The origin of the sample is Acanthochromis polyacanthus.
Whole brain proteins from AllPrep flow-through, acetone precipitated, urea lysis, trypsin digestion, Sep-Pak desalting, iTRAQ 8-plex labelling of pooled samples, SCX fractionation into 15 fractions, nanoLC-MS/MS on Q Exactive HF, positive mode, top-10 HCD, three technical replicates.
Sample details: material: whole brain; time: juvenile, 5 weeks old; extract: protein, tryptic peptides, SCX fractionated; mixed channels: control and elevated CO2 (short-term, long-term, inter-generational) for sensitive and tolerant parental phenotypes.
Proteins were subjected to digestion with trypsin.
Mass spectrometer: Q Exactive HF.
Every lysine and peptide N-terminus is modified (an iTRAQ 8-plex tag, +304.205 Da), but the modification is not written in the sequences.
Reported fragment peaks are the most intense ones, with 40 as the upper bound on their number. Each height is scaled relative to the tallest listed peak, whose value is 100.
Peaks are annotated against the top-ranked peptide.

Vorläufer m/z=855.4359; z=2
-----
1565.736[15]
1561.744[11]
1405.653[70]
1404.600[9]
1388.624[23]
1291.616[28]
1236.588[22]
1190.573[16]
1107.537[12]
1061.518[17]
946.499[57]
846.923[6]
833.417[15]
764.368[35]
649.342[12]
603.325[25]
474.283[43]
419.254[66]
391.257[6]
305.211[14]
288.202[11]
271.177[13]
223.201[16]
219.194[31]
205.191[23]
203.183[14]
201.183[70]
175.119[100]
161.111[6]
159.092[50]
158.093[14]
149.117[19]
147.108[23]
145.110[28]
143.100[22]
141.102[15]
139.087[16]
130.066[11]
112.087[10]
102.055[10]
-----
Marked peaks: {"y1 +R": 175.119, "y2 +L": 288.202, "y3 +W": 474.283, "y4 +E": 603.325, "y6 +TE": 833.417, "y7 +L": 946.499, "y8 +D": 1061.518, "y9 +E": 1190.573, "y10 +T": 1291.616, "b1 +N": 419.254, "b3 +TE": 649.342, "b4 +D": 764.368, "b7 +LTE": 1107.537, "b8 +E": 1236.588, "y1-NH3": 158.093, "y2-NH3": 271.177, "b9-NH3": 1405.653, "a1": 391.257, "p-NH3²⁺": 846.923, "immonium E": 102.055, "immonium R-NH3": 112.087, "immonium W": 159.092, "intact tag": 305.211}
What it could be:
1. NTEDLTEEWLR	99%
Modifications: only the fixed ones; Chemical formula: C67[13C]7H116N19[15N]O26; Calculated mass: 1708.8575 Da; Mass error: -0.1 ppm; Explained intensity: 65%; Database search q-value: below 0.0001; From protein: Glia maturation factor (A0A3Q1G873); Location: 125-135; Measured neutral mass: 1708.857 Da